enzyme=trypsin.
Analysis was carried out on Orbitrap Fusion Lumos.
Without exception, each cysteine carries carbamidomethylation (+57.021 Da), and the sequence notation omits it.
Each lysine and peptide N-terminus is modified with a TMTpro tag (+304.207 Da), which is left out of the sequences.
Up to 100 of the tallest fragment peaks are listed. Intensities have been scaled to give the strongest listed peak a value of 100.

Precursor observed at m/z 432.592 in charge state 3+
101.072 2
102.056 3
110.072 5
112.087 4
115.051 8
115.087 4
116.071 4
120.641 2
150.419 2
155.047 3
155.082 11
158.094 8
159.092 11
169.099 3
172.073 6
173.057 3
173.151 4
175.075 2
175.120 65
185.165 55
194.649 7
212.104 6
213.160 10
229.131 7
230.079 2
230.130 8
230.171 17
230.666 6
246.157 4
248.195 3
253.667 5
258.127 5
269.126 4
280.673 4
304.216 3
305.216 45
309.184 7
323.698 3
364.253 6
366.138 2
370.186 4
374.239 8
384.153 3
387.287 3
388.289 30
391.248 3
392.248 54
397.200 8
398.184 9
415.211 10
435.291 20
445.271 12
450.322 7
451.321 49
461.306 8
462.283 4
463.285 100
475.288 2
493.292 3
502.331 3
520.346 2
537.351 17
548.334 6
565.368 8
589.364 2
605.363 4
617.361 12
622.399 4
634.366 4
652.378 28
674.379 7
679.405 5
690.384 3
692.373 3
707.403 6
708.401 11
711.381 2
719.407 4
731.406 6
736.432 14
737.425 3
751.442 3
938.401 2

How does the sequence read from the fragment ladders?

In neutral form, the 3+ precursor at m/z 432.592 has a mass of 1294.754 Da.

y-ion ladder, read starting at the C-terminus, from H2O plus a proton (19.018):
y1 451.321: +432.303 = K(+304.21)
y2 565.368: +114.047 = N
y? 679.405: +114.037 = maybe N, or G + G
y? 736.432: +57.027 = G
MH+ - last y ion: 559.33 = a gap, left open

b ladder, read from the N-terminal end, beginning with a proton (1.007):
b1 392.248: +391.241 = S with the terminal +304.21
b2 463.285: +71.037 = A
b4 617.361: +154.076 = possibly G + P
b5 674.379: +57.018 = G
b6 731.406: +57.027 = G
Remaining mass between the last b ion and MH+ - H2O: 546.34 = possibly K(+304.21) + N

Between the cleavages of b 463.285 and y 736.432, by the precursor mass: 97.05 = P

The sequence assigned to this spectrum is SAPGGGNK, and its computed mass is 1294.749 Da.

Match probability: 0.99
Annotation:
GGG internal 172.073
PGG internal 212.104
PGGG internal 269.126
cleaved tag 305.216
a1 364.253
b1 392.248
a2 435.291
b2-H2O 445.271
y1 451.321
b2 463.285
y2-NH3 548.334
y2 565.368
a4 589.364
y3-NH3 605.363
b4 617.361
b5 674.379
y4 679.405
y5-NH3 719.407
b6 731.406
y5 736.432